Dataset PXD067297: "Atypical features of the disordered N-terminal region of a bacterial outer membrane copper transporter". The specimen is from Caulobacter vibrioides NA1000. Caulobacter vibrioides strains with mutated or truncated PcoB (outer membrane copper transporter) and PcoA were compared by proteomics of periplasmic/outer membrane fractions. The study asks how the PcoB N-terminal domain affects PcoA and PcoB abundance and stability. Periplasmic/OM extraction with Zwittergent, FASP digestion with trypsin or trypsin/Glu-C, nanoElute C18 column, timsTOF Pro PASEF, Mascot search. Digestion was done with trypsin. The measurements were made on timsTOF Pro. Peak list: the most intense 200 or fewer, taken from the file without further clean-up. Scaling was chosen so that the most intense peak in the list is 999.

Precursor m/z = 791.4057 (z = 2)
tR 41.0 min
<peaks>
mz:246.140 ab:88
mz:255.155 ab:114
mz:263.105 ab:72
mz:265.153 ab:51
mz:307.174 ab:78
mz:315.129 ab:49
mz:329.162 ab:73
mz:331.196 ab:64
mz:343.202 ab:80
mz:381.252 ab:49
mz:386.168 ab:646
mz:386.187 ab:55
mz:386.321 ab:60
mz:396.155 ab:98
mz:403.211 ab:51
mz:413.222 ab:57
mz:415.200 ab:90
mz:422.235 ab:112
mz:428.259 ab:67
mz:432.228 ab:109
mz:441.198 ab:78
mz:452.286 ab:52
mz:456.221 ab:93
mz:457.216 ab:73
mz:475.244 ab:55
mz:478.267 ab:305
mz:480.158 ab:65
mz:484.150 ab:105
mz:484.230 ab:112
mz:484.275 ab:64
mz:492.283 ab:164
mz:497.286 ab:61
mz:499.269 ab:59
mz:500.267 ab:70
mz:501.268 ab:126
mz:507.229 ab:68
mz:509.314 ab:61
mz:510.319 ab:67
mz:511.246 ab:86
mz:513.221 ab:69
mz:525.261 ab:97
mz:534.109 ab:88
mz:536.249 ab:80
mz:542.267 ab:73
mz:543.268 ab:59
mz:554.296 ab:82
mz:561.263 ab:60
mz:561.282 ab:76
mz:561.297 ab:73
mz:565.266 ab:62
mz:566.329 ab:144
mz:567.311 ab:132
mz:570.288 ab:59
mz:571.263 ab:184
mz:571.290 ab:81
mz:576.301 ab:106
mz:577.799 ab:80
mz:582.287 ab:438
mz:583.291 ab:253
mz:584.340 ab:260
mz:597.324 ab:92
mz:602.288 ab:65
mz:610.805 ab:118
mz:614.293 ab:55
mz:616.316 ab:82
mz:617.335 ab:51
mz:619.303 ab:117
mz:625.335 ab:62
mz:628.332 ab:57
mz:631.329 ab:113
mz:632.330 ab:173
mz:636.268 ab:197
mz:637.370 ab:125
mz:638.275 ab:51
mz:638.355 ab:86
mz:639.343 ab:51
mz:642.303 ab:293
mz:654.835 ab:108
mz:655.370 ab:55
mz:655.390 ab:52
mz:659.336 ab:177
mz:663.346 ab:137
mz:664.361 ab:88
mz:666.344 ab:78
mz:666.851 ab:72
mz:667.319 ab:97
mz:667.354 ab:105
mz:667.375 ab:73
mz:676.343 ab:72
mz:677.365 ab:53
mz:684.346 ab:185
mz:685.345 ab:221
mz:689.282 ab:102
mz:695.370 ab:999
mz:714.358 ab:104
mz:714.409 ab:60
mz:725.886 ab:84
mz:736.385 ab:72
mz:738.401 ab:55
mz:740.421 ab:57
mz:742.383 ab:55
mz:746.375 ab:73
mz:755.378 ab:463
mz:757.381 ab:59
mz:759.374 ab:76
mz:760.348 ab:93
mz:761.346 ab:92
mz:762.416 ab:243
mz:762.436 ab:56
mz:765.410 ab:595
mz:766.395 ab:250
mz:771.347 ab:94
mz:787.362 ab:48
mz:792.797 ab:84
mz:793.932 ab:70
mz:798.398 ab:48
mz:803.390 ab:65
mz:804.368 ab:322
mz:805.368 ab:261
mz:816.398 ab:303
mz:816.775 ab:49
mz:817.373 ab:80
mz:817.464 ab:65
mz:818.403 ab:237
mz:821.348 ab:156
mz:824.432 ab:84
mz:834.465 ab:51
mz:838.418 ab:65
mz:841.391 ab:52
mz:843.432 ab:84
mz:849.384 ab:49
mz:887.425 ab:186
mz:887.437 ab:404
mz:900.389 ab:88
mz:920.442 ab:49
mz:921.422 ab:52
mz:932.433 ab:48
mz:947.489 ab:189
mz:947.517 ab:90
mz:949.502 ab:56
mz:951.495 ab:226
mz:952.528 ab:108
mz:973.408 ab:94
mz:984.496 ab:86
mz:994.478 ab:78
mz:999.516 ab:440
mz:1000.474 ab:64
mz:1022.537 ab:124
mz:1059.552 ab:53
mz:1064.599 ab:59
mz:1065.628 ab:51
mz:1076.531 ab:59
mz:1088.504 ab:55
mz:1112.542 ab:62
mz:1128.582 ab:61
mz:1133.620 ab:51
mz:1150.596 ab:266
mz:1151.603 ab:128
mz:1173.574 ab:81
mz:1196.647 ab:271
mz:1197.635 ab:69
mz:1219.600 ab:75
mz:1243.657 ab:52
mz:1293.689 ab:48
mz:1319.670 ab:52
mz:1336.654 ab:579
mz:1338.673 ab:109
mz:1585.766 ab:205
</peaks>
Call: ADAQPVLAGQAQWLN (99%)
Modifications: none; Monoisotopic mass: 1580.7947 Da; Mass error: +1.4 ppm; Matched intensity: 29%; Taxon: Caulobacter vibrioides; Order not shown by the fragments: A1-Q4, P5-V6, L14-N15
Peak annotations:
y2: 246.140
DAQ internal: 315.129
PVLA internal: 381.252
b4: 386.168
y3-NH3: 415.200
y3: 432.228
AQWL internal: 499.269
a6: 554.296
b6-NH3: 565.266
PVLAGQ internal: 566.329
b6: 582.287
b6 M+1: 583.291
y5-NH3: 614.293
y5: 631.329
a7: 667.375
b7-H2O: 677.365
b7: 695.370
y6: 759.374
b8: 766.395
y7: 816.398
y8: 887.437
b10: 951.495
b11: 1022.537
b12: 1150.596
b12 M+1: 1151.603
y11: 1196.647
b13: 1336.654